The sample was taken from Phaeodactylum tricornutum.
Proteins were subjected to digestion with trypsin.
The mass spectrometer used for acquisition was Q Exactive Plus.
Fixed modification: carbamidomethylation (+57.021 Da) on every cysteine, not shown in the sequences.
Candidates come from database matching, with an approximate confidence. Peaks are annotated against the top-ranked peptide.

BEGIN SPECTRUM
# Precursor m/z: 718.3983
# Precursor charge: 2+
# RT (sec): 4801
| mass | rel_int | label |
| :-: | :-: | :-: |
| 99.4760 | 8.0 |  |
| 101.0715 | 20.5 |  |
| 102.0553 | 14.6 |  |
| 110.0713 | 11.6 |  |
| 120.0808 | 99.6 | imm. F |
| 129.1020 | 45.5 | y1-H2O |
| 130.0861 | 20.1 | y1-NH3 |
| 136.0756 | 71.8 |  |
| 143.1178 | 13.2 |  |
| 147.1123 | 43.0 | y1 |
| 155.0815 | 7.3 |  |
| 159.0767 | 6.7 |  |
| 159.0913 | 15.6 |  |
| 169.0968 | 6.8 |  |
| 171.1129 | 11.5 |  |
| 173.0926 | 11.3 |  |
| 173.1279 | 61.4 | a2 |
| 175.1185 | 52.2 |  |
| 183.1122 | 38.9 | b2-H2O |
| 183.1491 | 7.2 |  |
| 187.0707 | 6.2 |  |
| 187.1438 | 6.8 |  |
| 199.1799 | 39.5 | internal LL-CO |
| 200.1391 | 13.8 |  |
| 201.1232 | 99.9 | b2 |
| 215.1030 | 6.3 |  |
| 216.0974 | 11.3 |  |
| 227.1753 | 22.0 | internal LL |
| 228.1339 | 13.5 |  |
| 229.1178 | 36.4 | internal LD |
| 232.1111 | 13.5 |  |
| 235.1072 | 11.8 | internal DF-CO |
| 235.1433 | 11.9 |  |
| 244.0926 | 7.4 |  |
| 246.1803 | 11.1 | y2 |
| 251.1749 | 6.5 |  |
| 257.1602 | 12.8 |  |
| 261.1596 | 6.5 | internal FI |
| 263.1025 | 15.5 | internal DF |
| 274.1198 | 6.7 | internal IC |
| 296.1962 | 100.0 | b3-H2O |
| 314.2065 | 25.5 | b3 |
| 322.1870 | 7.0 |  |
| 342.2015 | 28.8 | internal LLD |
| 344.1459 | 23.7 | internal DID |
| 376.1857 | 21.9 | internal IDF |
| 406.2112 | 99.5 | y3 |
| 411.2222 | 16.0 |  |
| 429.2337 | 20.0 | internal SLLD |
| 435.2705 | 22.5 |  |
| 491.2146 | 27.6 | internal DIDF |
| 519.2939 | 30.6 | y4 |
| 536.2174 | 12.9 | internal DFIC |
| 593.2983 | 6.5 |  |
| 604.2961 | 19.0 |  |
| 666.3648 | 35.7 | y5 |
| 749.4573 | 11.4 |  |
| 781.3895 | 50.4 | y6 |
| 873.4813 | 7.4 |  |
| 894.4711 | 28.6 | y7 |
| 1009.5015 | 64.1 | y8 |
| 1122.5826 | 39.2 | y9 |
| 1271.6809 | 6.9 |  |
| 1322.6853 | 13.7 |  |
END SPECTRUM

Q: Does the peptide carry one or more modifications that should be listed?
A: No modification to report.

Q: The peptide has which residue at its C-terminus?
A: Lysine, symbol K.

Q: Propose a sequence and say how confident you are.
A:
1) ISLLDIDFICVK: confident